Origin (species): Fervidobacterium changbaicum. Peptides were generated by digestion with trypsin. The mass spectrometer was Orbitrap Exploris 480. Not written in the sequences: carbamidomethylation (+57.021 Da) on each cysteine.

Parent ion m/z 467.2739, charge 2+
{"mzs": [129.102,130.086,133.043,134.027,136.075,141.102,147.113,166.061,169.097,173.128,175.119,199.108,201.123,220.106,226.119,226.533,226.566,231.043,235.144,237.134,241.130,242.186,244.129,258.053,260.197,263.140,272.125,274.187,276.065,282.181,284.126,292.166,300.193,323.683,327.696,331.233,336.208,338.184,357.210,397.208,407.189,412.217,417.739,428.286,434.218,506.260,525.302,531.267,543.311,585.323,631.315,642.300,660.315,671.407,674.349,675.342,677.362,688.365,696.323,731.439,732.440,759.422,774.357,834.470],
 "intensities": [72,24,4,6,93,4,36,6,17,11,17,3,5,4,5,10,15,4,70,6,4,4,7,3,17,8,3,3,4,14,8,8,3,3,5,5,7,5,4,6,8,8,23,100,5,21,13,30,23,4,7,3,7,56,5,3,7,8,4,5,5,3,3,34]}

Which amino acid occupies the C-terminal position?
The residue is lysine (K).

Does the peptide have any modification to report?
Nope.

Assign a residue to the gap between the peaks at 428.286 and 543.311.
That is a gap of 115.025, so it matches aspartate (D) (residue mass 115.027).

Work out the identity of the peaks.
ion	m/z
y1	147.113
y2	260.197
y3	331.233
y4	428.286
y5	543.311
y6	671.407
y6^2	336.208
y7	834.470
y7^2	417.739
b2	263.140
b4	506.260
b6	674.349
y1-H2O	129.102
y1-NH3	130.086
y2-H2O	242.186
y5-H2O	525.302
y6-NH3^2	327.696
a2	235.144
int PA-CO	141.102
int PA	169.097
int KD	244.129
int PAL	282.181
int DPA	284.126
int YK	292.166
int DPAL	397.208
int YKD	407.189
int KDPA	412.217
immonium Y	136.075

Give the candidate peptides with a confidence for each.
VYKDPALK, secure, 99%

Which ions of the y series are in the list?
y1, y2, y3, y4, y5, y6 and y7.